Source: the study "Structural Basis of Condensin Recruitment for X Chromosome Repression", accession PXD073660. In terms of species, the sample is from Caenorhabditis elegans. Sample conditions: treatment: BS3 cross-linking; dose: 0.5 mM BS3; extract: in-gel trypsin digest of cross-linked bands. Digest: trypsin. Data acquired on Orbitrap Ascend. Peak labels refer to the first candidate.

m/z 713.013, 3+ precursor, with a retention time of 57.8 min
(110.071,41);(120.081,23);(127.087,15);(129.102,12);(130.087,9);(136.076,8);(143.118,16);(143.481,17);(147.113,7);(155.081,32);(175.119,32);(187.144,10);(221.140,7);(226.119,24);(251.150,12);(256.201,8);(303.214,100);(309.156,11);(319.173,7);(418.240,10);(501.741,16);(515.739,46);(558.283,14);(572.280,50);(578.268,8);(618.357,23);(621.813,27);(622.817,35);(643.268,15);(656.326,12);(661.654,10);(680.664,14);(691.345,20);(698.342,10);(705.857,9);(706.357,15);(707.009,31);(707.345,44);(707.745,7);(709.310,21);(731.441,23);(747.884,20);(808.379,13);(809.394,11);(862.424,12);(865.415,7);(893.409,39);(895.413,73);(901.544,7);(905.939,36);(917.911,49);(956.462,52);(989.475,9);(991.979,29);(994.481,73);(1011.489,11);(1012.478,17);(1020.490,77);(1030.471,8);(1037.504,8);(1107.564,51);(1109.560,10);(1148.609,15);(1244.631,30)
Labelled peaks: 175.119 -> y1 +R | 303.214 -> y2 +K | 418.240 -> y3 +D | 578.268 -> y4 +C(cam) | 709.310 -> y5 +M | 808.379 -> y6 +V | 895.413 -> y7 +S | 994.481 -> y8 +V | 1107.564 -> y9 +L | 1244.631 -> y10 +H | 622.817 -> y10^2+ | 691.345 -> y11^2+ +H | 747.884 -> y12^2+ +L | 862.424 -> y14^2+ +ND | 905.939 -> y15^2+ +S | 956.462 -> y16^2+ +T | 991.979 -> y17^2+ +A | 661.654 -> y17^3+ | 1020.490 -> y18^2+ +G | 680.664 -> y18^3+ | 155.081 -> b2 +PG | 226.119 -> b3 +A | 643.268 -> b7 | 893.409 -> b9 +LH | 1030.471 -> b10 +H | 515.739 -> b10^2+ | 572.280 -> b11^2+ +L | 621.813 -> b12^2+ +V | 917.911 -> b17^2+ | 1011.489 -> y18-H2O^2+ | 309.156 -> b4-H2O | 656.326 -> b13-H2O^2+ | 705.857 -> b14-H2O^2+ | 706.357 -> b14-NH3^2+ | 127.087 -> a2 | 865.415 -> a9 | 707.009 -> p-H2O^3+ | 707.345 -> p-NH3^3+ | 251.150 -> internal LH | 110.071 -> imm(H)
Sequences that fit: {"PGATSNDLHHLVSVMC(cam)DKR": "very strong"}
Elemental formula: C88H145N29O29S2
Monoisotopic mass: 2136.0204 Da
Intensity explained: 80%
Backbone bonds with an ion: 17 of 18
Source protein: Condensin complex subunit 1 (dpy-28, Q9U2M1)
Protein positions: 1095-1113
Protein's organism: Caenorhabditis elegans
Peptide ends: one end was not made by the enzyme
Order not shown by the fragments: N6-D7